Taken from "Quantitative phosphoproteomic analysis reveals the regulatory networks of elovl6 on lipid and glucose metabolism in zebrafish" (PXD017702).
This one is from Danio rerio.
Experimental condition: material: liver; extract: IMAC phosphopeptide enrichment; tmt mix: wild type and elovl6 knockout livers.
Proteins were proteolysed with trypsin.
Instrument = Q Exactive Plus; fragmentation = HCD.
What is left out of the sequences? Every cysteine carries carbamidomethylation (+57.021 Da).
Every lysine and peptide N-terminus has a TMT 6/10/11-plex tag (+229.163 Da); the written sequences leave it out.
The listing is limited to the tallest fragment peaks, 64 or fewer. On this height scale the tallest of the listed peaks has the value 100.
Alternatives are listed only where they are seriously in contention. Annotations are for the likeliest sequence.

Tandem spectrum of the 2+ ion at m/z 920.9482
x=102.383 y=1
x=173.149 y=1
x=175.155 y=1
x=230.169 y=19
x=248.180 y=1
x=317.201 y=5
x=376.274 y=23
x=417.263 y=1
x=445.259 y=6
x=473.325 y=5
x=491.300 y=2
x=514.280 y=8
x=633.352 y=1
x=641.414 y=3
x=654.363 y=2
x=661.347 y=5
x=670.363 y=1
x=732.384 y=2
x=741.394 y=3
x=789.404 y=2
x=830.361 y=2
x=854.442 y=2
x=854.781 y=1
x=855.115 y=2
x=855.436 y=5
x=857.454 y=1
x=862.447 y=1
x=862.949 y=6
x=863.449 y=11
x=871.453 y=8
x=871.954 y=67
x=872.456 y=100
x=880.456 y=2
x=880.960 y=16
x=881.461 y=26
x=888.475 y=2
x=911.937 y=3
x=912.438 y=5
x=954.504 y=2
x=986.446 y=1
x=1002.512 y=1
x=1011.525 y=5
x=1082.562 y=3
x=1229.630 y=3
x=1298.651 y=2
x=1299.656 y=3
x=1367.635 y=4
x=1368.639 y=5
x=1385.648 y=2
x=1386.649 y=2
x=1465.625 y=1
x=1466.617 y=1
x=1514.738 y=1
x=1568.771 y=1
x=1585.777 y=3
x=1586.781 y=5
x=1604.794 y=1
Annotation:
230.169: tag ion
317.201: b1
376.274: y1
417.263: a2
445.259: b2
491.300: y2
514.280: b3-H3PO4
654.363: y3
661.347: b4-H3PO4
732.384: b5-H3PO4
741.394: y4
789.404: b6-H3PO4
830.361: b5
855.436: y5
871.954: p-H3PO4^2
872.456: p-H3PO4^2+i
888.475: b7-H3PO4
911.937: p-H2O^2
912.438: p-NH3^2
954.504: y6
986.446: b7
1002.512: b8-H3PO4
1011.525: y7
1082.562: y8
1229.630: y9
1298.651: y10-H3PO4
1299.656: y10-H3PO4+i
1367.635: b11-H3PO4
1368.639: b11-H3PO4+i
1465.625: b11
1466.617: b11+i
Top hit: SQS(ph)FAGVNSYDK 99%
Modified residues: phosphorylation on S3
Formula: C72[13C]8H124N17[15N]2O28P
Mass error: +0.5 ppm
Intensity explained: 73%
Protein's organism: Danio rerio
Precursor neutral mass: 1839.882 Da